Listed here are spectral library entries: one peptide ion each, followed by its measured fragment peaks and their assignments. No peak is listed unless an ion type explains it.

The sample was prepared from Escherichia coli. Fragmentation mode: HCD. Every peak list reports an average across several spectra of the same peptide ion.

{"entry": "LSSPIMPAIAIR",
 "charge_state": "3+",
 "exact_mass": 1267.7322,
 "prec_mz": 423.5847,
 "mz_values": [104.05,175.12,320.71,359.24,385.21,472.33,543.36,640.42],
 "intensity_values": [75,25,32,25,13,39,36,100],
 "annotation": ["M immonium","y1","y6^2","y3","b4","y4","y5","y6"]}
Confidence: 0.99